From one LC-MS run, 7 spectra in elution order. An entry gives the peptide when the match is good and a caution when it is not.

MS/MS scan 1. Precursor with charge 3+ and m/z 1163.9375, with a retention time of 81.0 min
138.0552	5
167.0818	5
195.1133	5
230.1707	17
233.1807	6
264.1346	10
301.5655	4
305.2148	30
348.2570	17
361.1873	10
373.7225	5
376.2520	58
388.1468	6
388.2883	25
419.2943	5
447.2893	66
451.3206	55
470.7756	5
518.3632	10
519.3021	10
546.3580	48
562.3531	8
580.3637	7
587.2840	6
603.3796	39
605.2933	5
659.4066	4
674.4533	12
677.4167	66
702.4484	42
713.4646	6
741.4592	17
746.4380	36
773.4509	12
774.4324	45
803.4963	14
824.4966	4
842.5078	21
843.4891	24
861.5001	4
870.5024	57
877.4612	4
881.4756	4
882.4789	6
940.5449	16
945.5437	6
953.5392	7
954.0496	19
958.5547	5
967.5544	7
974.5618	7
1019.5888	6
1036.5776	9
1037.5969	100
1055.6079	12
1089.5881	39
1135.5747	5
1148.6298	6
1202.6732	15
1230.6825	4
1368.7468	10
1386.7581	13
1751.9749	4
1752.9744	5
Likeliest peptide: [TMTpro]-AAVGVTGNDITT[Phospho]PPNK[TMTpro]EPPPS[Phospho]PEK[TMTpro] selected as M+1
Certainty: strong, 85%
Runners-up: [TMTpro]-AAVGVTGNDIT[Phospho]TPPNK[TMTpro]EPPPS[Phospho]PEK[TMTpro] selected as M+1 - very weak, 10%
Identified fragments, assuming the first:
138.0552	5	unknown
167.0818	5	unknown
195.1133	5	int. PP
230.1707	17	unknown
233.1807	6	unknown
264.1346	10	unknown
301.5655	4	unknown
305.2148	30	cleaved tag
348.2570	17	a1
361.1873	10	unknown
373.7225	5	y4-H3PO4^2+
376.2520	58	b1
388.1468	6	int. TGND
388.2883	25	unknown
419.2943	5	a2
447.2893	66	b2
451.3206	55	y1
470.7756	5	y6-H3PO4^2+
518.3632	10	a3
519.3021	10	y7-H3PO4^2+
546.3580	48	b3
562.3531	8	y2-H2O
580.3637	7	y2
587.2840	6	unknown
603.3796	39	b4
605.2933	5	unknown
659.4066	4	y3-H2O
674.4533	12	a5
677.4167	66	y3
702.4484	42	b5
713.4646	6	unknown
741.4592	17	int. PPNK[TMTpro]
746.4380	36	y4-H3PO4
773.4509	12	int. PNK[TMTpro]E
774.4324	45	unknown
803.4963	14	b6
824.4966	4	unknown
842.5078	21	b7-H2O
843.4891	24	y5-H3PO4
861.5001	4	unknown
870.5024	57	int. PPNK[TMTpro]E
877.4612	4	unknown
881.4756	4	unknown
882.4789	6	unknown
940.5449	16	y6-H3PO4
945.5437	6	unknown
953.5392	7	unknown
954.0496	19	y12-H3PO4^2+
958.5547	5	unknown
967.5544	7	int. PPNK[TMTpro]EP
974.5618	7	b8
1019.5888	6	unknown
1036.5776	9	unknown
1037.5969	100	y7-H3PO4
1055.6079	12	unknown
1089.5881	39	b9
1135.5747	5	y7
1148.6298	6	unknown
1202.6732	15	b10
1230.6825	4	unknown
1368.7468	10	unknown
1386.7581	13	b12-H3PO4
1751.9749	4	unknown
1752.9744	5	unknown

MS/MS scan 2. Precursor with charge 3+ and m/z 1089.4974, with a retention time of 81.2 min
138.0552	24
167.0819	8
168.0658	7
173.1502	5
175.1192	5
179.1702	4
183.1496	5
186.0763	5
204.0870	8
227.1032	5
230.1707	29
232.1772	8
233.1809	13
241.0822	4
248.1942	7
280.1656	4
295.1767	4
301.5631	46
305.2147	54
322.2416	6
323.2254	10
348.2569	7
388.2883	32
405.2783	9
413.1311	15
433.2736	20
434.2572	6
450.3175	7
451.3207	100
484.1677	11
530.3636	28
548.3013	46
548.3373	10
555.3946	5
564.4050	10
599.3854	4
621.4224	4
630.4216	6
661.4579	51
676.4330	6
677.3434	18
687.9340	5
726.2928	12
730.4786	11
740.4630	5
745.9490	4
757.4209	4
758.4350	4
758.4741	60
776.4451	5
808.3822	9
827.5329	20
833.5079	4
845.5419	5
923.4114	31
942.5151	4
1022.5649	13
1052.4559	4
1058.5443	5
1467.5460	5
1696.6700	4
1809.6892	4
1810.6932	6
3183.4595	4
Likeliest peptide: [TMTpro]-QDEMDES[Phospho]DDDLDDK[TMTpro]PS[Phospho]PIK[TMTpro] selected as M+2
Certainty: very strong, 99%
Identified fragments:
138.0552	24	unknown
167.0819	8	unknown
168.0658	7	unknown
173.1502	5	unknown
175.1192	5	unknown
179.1702	4	unknown
183.1496	5	unknown
186.0763	5	unknown
204.0870	8	unknown
227.1032	5	unknown
230.1707	29	unknown
232.1772	8	unknown
233.1809	13	unknown
241.0822	4	unknown
248.1942	7	unknown
280.1656	4	unknown
295.1767	4	unknown
301.5631	46	unknown
305.2147	54	cleaved tag
322.2416	6	unknown
323.2254	10	unknown
348.2569	7	unknown
388.2883	32	unknown
405.2783	9	a1
413.1311	15	unknown
433.2736	20	b1
434.2572	6	unknown
450.3175	7	unknown
451.3207	100	y1
484.1677	11	unknown
530.3636	28	unknown
548.3013	46	b2
548.3373	10	unknown
555.3946	5	unknown
564.4050	10	y2
599.3854	4	unknown
621.4224	4	unknown
630.4216	6	y6-H3PO4^2+
661.4579	51	y3
676.4330	6	unknown
677.3434	18	b3
687.9340	5	y7-H3PO4^2+
726.2928	12	unknown
730.4786	11	y4-H3PO4
740.4630	5	unknown
745.9490	4	unknown
757.4209	4	unknown
758.4350	4	unknown
758.4741	60	unknown
776.4451	5	int. LDDK[TMTpro]
808.3822	9	b4
827.5329	20	y5-H3PO4
833.5079	4	unknown
845.5419	5	unknown
923.4114	31	b5
942.5151	4	unknown
1022.5649	13	unknown
1052.4559	4	b6
1058.5443	5	unknown
1467.5460	5	unknown
1696.6700	4	unknown
1809.6892	4	b13-H3PO4
1810.6932	6	b13-H3PO4 13C
3183.4595	4	unknown

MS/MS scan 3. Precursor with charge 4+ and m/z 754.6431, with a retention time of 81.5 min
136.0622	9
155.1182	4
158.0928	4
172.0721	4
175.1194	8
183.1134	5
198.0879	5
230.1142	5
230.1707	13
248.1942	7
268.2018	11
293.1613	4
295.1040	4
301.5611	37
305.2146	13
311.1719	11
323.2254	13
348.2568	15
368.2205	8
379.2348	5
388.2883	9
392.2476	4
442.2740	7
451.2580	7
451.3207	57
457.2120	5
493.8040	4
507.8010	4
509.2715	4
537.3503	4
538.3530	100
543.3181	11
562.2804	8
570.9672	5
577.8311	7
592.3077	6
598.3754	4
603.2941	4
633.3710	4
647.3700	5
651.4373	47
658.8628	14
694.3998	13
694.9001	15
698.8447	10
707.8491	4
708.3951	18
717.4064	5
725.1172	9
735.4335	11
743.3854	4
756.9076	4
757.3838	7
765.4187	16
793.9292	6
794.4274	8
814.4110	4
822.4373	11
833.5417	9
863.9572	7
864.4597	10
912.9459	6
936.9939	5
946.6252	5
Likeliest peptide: [TMTpro]-HRHPS[Phospho]LASSGVNGGTQLS[Phospho]ILSK[TMTpro] selected as M+1
Certainty: strong, 95%
Identified fragments:
136.0622	9	unknown
155.1182	4	unknown
158.0928	4	unknown
172.0721	4	int. NG
175.1194	8	unknown
183.1134	5	unknown
198.0879	5	unknown
230.1142	5	int. TQ
230.1707	13	unknown
248.1942	7	unknown
268.2018	11	unknown
293.1613	4	unknown
295.1040	4	unknown
301.5611	37	unknown
305.2146	13	cleaved tag
311.1719	11	unknown
323.2254	13	unknown
348.2568	15	unknown
368.2205	8	b3^2+
379.2348	5	unknown
388.2883	9	unknown
392.2476	4	unknown
442.2740	7	b1
451.2580	7	b5-H3PO4^2+
451.3207	57	y1
457.2120	5	unknown
493.8040	4	unknown
507.8010	4	b6-H3PO4^2+
509.2715	4	unknown
537.3503	4	unknown
538.3530	100	y2
543.3181	11	b7-H3PO4^2+
562.2804	8	b13^3+
570.9672	5	unknown
577.8311	7	y7-H2O^2+
592.3077	6	b7^2+
598.3754	4	b2
603.2941	4	unknown
633.3710	4	unknown
647.3700	5	unknown
651.4373	47	y3
658.8628	14	b10-H3PO4^2+
694.3998	13	unknown
694.9001	15	unknown
698.8447	10	b10-H2O^2+
707.8491	4	b10^2+
708.3951	18	b11-H3PO4^2+
717.4064	5	unknown
725.1172	9	unknown
735.4335	11	b3
743.3854	4	unknown
756.9076	4	unknown
757.3838	7	b11^2+
765.4187	16	b12-H3PO4^2+
793.9292	6	b13-H3PO4^2+
794.4274	8	b13-H3PO4^2+ 13C
814.4110	4	b12^2+
822.4373	11	b14-H3PO4^2+
833.5417	9	y5-H3PO4
863.9572	7	y14-H2O^2+
864.4597	10	y14-H2O^2+ 13C
912.9459	6	b15-H2O^2+
936.9939	5	b16-H3PO4^2+
946.6252	5	y6-H3PO4

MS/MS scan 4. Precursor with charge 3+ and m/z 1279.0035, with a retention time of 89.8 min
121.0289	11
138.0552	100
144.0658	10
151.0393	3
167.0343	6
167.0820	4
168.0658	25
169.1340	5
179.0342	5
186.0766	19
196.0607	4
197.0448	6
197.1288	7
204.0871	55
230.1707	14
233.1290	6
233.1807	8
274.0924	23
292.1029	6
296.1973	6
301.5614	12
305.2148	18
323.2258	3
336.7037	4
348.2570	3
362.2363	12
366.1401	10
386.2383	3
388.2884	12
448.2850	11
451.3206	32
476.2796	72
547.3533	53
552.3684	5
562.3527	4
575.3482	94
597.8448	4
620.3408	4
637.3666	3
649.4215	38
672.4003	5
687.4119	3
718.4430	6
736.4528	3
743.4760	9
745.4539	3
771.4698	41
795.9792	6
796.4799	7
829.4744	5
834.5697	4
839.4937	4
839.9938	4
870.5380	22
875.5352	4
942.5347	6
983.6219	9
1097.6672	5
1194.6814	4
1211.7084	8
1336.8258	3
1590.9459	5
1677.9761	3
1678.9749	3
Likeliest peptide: [TMTpro]-GNVPVVLNNPYSENEQSPASGK[TMTpro]QS[Phospho]PTK[TMTpro] selected as M+1
Certainty: weak, 55%
Runners-up: [TMTpro]-GNVPVVLNNPYSENEQSPAS[Phospho]GK[TMTpro]QSPTK[TMTpro] selected as M+1 - weak, 40%
Identified fragments, assuming the first:
121.0289	11	unknown
138.0552	100	unknown
144.0658	10	unknown
151.0393	3	unknown
167.0343	6	unknown
167.0820	4	unknown
168.0658	25	unknown
169.1340	5	int. VP-CO
179.0342	5	unknown
186.0766	19	unknown
196.0607	4	unknown
197.0448	6	unknown
197.1288	7	int. VP
204.0871	55	unknown
230.1707	14	unknown
233.1290	6	unknown
233.1807	8	unknown
274.0924	23	unknown
292.1029	6	unknown
296.1973	6	int. VPV
301.5614	12	unknown
305.2148	18	cleaved tag
323.2258	3	unknown
336.7037	4	unknown
348.2570	3	unknown
362.2363	12	b1
366.1401	10	unknown
386.2383	3	unknown
388.2884	12	unknown
448.2850	11	a2
451.3206	32	y1
476.2796	72	b2
547.3533	53	a3
552.3684	5	y2
562.3527	4	unknown
575.3482	94	b3
597.8448	4	unknown
620.3408	4	unknown
637.3666	3	int. PVVLNN
649.4215	38	y3
672.4003	5	b4
687.4119	3	unknown
718.4430	6	y4-H3PO4
736.4528	3	unknown
743.4760	9	a5
745.4539	3	int. PASGK[TMTpro]
771.4698	41	b5
795.9792	6	y10-H3PO4^2+
796.4799	7	y10-H3PO4^2+ 13C
829.4744	5	unknown
834.5697	4	unknown
839.4937	4	y11-H3PO4^2+
839.9938	4	y11-H3PO4^2+ 13C
870.5380	22	b6
875.5352	4	unknown
942.5347	6	unknown
983.6219	9	b7
1097.6672	5	b8
1194.6814	4	b9-NH3
1211.7084	8	b9
1336.8258	3	unknown
1590.9459	5	y10-H3PO4
1677.9761	3	y11-H3PO4
1678.9749	3	y11-H3PO4 13C

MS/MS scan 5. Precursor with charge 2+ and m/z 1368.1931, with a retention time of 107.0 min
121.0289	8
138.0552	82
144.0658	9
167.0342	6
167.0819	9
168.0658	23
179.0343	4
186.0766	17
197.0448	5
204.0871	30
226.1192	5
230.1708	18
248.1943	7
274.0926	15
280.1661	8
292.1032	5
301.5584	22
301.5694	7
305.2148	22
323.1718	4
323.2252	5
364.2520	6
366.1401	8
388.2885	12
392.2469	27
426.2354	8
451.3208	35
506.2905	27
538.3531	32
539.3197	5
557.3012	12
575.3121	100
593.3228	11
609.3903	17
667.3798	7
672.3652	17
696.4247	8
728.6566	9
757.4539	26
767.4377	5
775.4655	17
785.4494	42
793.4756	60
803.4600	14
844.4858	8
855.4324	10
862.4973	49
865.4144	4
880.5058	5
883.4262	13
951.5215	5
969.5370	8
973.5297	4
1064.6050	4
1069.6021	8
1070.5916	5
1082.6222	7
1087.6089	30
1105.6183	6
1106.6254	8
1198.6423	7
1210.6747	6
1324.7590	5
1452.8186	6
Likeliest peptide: [TMTpro]-SNS[Phospho]PLPSIQLQPQS[Phospho]PSASK[TMTpro] selected as M+1
Certainty: very strong, 98%
Identified fragments:
121.0289	8	unknown
138.0552	82	unknown
144.0658	9	unknown
167.0342	6	unknown
167.0819	9	unknown
168.0658	23	unknown
179.0343	4	unknown
186.0766	17	unknown
197.0448	5	unknown
204.0871	30	unknown
226.1192	5	int. QP
230.1708	18	unknown
248.1943	7	unknown
274.0926	15	unknown
280.1661	8	unknown
292.1032	5	unknown
301.5584	22	unknown
301.5694	7	unknown
305.2148	22	cleaved tag
323.1718	4	unknown
323.2252	5	unknown
364.2520	6	a1
366.1401	8	unknown
388.2885	12	unknown
392.2469	27	b1
426.2354	8	int. PSIQ
451.3208	35	y1
506.2905	27	b2
538.3531	32	y2
539.3197	5	int. PSIQL
557.3012	12	unknown
575.3121	100	b3-H3PO4
593.3228	11	unknown
609.3903	17	y3
667.3798	7	int. PSIQLQ
672.3652	17	b4-H3PO4
696.4247	8	y4
728.6566	9	unknown
757.4539	26	unknown
767.4377	5	unknown
775.4655	17	y5-H2O
785.4494	42	b5-H3PO4
793.4756	60	y5
803.4600	14	unknown
844.4858	8	unknown
855.4324	10	a5
862.4973	49	y6-H3PO4
865.4144	4	b5-H2O
880.5058	5	unknown
883.4262	13	b5
951.5215	5	unknown
969.5370	8	b7-H3PO4
973.5297	4	unknown
1064.6050	4	unknown
1069.6021	8	unknown
1070.5916	5	unknown
1082.6222	7	b8-H3PO4
1087.6089	30	y8-H3PO4
1105.6183	6	unknown
1106.6254	8	unknown
1198.6423	7	unknown
1210.6747	6	b9-H3PO4
1324.7590	5	unknown
1452.8186	6	unknown

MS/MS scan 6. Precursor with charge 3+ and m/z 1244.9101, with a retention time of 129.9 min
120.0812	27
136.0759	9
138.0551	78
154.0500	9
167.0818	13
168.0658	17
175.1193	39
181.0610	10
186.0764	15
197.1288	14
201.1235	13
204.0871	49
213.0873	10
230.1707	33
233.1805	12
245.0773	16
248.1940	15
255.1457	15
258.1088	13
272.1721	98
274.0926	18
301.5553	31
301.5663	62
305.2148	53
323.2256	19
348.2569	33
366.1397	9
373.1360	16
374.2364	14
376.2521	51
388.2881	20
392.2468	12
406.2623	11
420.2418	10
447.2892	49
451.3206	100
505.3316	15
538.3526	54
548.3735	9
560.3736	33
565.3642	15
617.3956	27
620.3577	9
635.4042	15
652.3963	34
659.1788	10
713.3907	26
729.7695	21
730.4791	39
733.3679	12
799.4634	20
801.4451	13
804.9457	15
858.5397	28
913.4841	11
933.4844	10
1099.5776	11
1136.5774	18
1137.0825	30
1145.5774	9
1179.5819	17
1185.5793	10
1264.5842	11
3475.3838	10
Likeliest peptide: [TMTpro]-ST[Phospho]EESLSEDAFTESELS[Phospho]PIREELLSSEPR selected as M+1
Certainty: weak, 40%
Runners-up: [TMTpro]-ST[Phospho]EESLSEDAFTES[Phospho]ELSPIREELLSSEPR selected as M+1 - very weak, 15%; [TMTpro]-ST[Phospho]EESLSEDAFT[Phospho]ESELSPIREELLSSEPR selected as M+1 - very weak, 10%; [TMTpro]-S[Phospho]TEESLSEDAFTESELS[Phospho]PIREELLSSEPR selected as M+1 - very weak, 10%
Identified fragments, assuming the first:
120.0812	27	F immonium
136.0759	9	unknown
138.0551	78	unknown
154.0500	9	unknown
167.0818	13	unknown
168.0658	17	unknown
175.1193	39	y1
181.0610	10	unknown
186.0764	15	unknown
197.1288	14	unknown
201.1235	13	unknown
204.0871	49	unknown
213.0873	10	unknown
230.1707	33	unknown
233.1805	12	unknown
245.0773	16	unknown
248.1940	15	unknown
255.1457	15	y2-NH3
258.1088	13	unknown
272.1721	98	y2
274.0926	18	unknown
301.5553	31	unknown
301.5663	62	unknown
305.2148	53	cleaved tag
323.2256	19	unknown
348.2569	33	unknown
366.1397	9	unknown
373.1360	16	unknown
374.2364	14	unknown
376.2521	51	unknown
388.2881	20	unknown
392.2468	12	b1
406.2623	11	unknown
420.2418	10	unknown
447.2892	49	unknown
451.3206	100	unknown
505.3316	15	unknown
538.3526	54	unknown
548.3735	9	unknown
560.3736	33	unknown
565.3642	15	unknown
617.3956	27	unknown
620.3577	9	unknown
635.4042	15	unknown
652.3963	34	unknown
659.1788	10	unknown
713.3907	26	y12^2+
729.7695	21	unknown
730.4791	39	unknown
733.3679	12	b4-H3PO4
799.4634	20	unknown
801.4451	13	y7
804.9457	15	unknown
858.5397	28	unknown
913.4841	11	unknown
933.4844	10	b6-H3PO4
1099.5776	11	unknown
1136.5774	18	y20-H3PO4^2+
1137.0825	30	y20-H3PO4^2+ 13C
1145.5774	9	unknown
1179.5819	17	unknown
1185.5793	10	unknown
1264.5842	11	b9-H3PO4
3475.3838	10	unknown

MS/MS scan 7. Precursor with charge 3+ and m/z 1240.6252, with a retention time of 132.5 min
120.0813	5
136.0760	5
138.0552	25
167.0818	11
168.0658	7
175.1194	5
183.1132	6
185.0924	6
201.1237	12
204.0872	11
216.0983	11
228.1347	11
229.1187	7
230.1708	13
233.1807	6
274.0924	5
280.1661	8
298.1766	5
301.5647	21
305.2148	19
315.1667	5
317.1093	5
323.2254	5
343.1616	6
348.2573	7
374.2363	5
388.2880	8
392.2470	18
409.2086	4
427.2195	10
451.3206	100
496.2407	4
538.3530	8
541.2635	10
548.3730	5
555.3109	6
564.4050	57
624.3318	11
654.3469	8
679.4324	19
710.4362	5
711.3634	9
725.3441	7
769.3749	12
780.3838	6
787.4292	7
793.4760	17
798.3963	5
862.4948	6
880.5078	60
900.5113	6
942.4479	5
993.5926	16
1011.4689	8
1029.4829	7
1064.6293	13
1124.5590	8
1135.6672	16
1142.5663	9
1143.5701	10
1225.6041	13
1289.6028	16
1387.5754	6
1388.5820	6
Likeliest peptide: [TMTpro]-SYS[Phospho]SSSGSLM[Oxidation]PSLENLDLSQVAAISNDLK[TMTpro] selected as M+2
Certainty: weak, 40%
Runners-up: [TMTpro]-SYSS[Phospho]SSGSLM[Oxidation]PSLENLDLSQVAAISNDLK[TMTpro] selected as M+2 - very weak, 20%; [TMTpro]-SYSSS[Phospho]SGSLM[Oxidation]PSLENLDLSQVAAISNDLK[TMTpro] selected as M+2 - very weak, 15%; [TMTpro]-SYSSSS[Phospho]GSLM[Oxidation]PSLENLDLSQVAAISNDLK[TMTpro] selected as M+2 - very weak, 15%
Identified fragments, assuming the first:
120.0813	5	unknown
136.0760	5	Y immonium
138.0552	25	unknown
167.0818	11	int. PS-H2O
168.0658	7	unknown
175.1194	5	unknown
183.1132	6	int. SL-H2O
185.0924	6	int. PS
201.1237	12	int. SL
204.0872	11	unknown
216.0983	11	int. SQ
228.1347	11	int. NL
229.1187	7	int. LD
230.1708	13	unknown
233.1807	6	unknown
274.0924	5	unknown
280.1661	8	int. PSL-H2O
298.1766	5	int. PSL
301.5647	21	unknown
305.2148	19	cleaved tag
315.1667	5	int. SQV
317.1093	5	int. SND
323.2254	5	unknown
343.1616	6	int. NLD
348.2573	7	unknown
374.2363	5	unknown
388.2880	8	unknown
392.2470	18	b1
409.2086	4	unknown
427.2195	10	int. PSLE
451.3206	100	y1
496.2407	4	unknown
538.3530	8	unknown
541.2635	10	int. PSLEN
548.3730	5	unknown
555.3109	6	b2
564.4050	57	y2
624.3318	11	b3-H3PO4
654.3469	8	int. PSLENL
679.4324	19	y3
710.4362	5	unknown
711.3634	9	b4-H3PO4
725.3441	7	unknown
769.3749	12	unknown
780.3838	6	unknown
787.4292	7	unknown
793.4760	17	y4
798.3963	5	b5-H3PO4
862.4948	6	y5-H2O
880.5078	60	y5
900.5113	6	unknown
942.4479	5	b7-H3PO4
993.5926	16	y6
1011.4689	8	unknown
1029.4829	7	b8-H3PO4
1064.6293	13	y7
1124.5590	8	unknown
1135.6672	16	y8
1142.5663	9	b9-H3PO4
1143.5701	10	b9-H3PO4 13C
1225.6041	13	unknown
1289.6028	16	b10-H3PO4
1387.5754	6	b10
1388.5820	6	b10 13C

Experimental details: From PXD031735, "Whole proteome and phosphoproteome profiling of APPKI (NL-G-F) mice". The biological source of the sample is Mus musculus. Brains lysed, digested, labeled with 16 TMT tags and pooled; basic pH RP fractionation, 95% phosphopeptide enrichment and 5% whole proteome; nano-LC 2.5 h (proteome) or 4 h (phospho) gradient on Q Exactive HF. Experimental condition: material: brain. Digested with trypsin. Acquisition details: instrument Q Exactive HF, fragmentation HCD.